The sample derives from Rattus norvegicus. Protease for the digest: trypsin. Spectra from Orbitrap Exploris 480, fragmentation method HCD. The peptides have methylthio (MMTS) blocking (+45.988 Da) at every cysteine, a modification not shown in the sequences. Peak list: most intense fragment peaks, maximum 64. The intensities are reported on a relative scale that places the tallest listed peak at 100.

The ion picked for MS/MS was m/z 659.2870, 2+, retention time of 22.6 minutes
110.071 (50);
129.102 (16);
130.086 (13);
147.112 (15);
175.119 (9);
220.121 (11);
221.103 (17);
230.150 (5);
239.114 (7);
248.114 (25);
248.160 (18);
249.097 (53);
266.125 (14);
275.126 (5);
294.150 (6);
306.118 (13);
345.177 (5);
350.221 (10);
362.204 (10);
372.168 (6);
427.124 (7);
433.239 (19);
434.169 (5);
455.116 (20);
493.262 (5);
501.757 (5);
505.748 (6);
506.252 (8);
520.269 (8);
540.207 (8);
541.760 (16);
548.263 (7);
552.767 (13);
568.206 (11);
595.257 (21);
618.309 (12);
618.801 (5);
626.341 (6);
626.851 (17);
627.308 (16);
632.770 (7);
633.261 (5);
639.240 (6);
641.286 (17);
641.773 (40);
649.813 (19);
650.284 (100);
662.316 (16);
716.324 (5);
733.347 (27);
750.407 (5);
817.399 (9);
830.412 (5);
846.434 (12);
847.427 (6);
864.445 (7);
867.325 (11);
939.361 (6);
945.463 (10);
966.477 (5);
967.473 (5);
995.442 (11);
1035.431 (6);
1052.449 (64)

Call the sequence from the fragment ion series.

The precursor sits at m/z 659.2870 with charge 2+, so the neutral mass is 1316.559 Da.

From a start of water plus a proton (19.018), the y ions read from the C-terminal end:
y1 147.112: +128.094 = K
y2 248.160: +101.048 = T
y3 362.204: +114.044 = N
y4 433.239: +71.035 = A
y5 548.263: +115.024 = D
y6 662.316: +114.053 = N
y7 733.347: +71.031 = A
y8 846.434: +113.087 = L/I
y9 995.442: +149.008 = C(+45.99)
y10 1052.449: +57.007 = G
Last y -> MH+ (whole peptide): 265.12 = maybe H + Q; order not shown

Partial sequence: [265.12]GCLANDANTK. Each L may be isoleucine.

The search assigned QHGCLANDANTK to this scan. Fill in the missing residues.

Gap 265.12 -> QH (265.117)
The whole peptide comes to 1316.560 Da, against 1316.559 measured.

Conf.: high
Labelled peaks:
110.07,Imm-H
129.10,y1-H2O
130.09,y1-NH3
147.11,y1
230.15,y2-H2O
248.11,b2-H2O
248.16,y2
249.10,b2-NH3
266.13,b2
306.12,b3-NH3
345.18,y3-NH3
362.20,y3
433.24,y4
434.17,b8-H2O^2
455.12,b4-NH3
548.26,y5
568.21,b5-NH3
595.26,y11^2
639.24,b6-NH3
650.28,prec-H2O^2
662.32,y6
716.32,y7-NH3
733.35,y7
846.43,y8
867.33,b8-H2O
995.44,y9
1035.43,y10-NH3
1052.45,y10